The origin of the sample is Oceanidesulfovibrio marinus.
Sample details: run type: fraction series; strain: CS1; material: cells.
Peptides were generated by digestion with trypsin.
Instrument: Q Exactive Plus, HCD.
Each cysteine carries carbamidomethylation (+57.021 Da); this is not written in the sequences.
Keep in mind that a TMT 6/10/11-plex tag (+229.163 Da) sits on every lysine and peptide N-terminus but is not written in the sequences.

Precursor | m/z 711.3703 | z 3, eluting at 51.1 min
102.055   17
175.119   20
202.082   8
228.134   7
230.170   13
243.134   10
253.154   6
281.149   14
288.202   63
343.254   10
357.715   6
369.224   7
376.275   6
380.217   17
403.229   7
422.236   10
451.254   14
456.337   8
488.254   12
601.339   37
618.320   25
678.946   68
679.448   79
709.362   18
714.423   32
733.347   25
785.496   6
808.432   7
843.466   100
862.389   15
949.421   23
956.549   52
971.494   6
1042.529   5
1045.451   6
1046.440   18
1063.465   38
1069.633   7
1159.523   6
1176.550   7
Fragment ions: b5 (843.466), y2 (288.202), b6 (956.549), y9 (1063.465), b3 (601.339), b4 (714.423), y5 (618.320), y6 (733.347), y8 (949.421), y1 (175.119), y9-17 (1046.440), E immonium (102.055), y7 (862.389), tag ion (230.170), b2 (488.254), internal EI (243.134), internal NS (202.082), internal LN (228.134), b7 (1069.633), y10 (1176.550), y3 (403.229), y10-17 (1159.523), y9-18 (1045.451)
Putative peptide: EEILELLNSEDSQDIR - very high, 99%
Mods: only the fixed ones
Monoisotopic mass: 2131.0847 Da
Precursor error: +2.0 ppm
Explained intensity: 66%
Bond coverage: 13 of 15
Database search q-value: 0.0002
Organism: Oceanidesulfovibrio marinus